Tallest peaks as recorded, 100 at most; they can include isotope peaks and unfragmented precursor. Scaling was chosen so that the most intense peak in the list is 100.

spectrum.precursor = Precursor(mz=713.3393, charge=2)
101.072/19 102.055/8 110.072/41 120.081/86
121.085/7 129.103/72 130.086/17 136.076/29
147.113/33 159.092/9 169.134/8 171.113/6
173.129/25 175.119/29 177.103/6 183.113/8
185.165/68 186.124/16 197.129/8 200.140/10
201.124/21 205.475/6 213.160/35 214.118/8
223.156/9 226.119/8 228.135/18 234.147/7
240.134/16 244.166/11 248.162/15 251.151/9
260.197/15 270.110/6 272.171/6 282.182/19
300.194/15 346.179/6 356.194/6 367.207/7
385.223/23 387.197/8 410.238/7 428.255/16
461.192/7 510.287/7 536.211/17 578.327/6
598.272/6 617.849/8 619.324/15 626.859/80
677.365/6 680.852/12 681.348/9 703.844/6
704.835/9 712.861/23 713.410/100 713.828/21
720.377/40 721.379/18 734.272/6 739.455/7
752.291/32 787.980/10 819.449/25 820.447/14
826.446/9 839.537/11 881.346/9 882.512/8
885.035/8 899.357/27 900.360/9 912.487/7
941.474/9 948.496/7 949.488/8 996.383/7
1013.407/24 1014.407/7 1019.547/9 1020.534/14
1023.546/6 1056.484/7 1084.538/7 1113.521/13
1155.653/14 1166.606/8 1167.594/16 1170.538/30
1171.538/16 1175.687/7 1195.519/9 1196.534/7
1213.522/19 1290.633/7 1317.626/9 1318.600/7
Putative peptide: VLSLNFSEC[Trioxidation]HTK, 0.90
PTMs: trioxidation on C9; Precursor mass error: +2.4 ppm; Bond coverage: 9 of 11; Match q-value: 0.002; Species: Homo sapiens; Measured neutral mass: 1424.664 Da; Residues the ladder does not order: V1-L2, S7-E8
What each peak is:
147.11	y(1)
248.16	y(2)
385.22	y(3)
536.21	y(4)
752.29	y(6)
899.36	y(7)
1013.41	y(8)
1213.52	y(10)
213.16	b(2)
300.19	b(3)
129.10	y(1)-H2O
130.09	y(1)-NH3
367.21	y(3)-H2O
734.27	y(6)-H2O
881.35	y(7)-H2O
996.38	y(8)-NH3
1195.52	y(10)-H2O
282.18	b(3)-H2O
510.29	b(5)-NH3
185.17	a(2)
704.84	parent-NH3 2+
428.26	int(LSLN)
102.06	imm(E)
110.07	imm(H)
120.08	imm(F)
121.09	imm(F) 13C
900.36	y(7) 13C
1014.41	y(8) 13C

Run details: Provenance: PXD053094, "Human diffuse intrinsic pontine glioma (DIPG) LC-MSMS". This one is from Homo sapiens. Recorded for this sample: material: anti-Flag immunoprecipitate from whole-cell lysate; extract: Flag affinity pull-down, SDS-PAGE gel bands. Digestion protease: trypsin. Spectra from Q Exactive HF, fragmentation method HCD.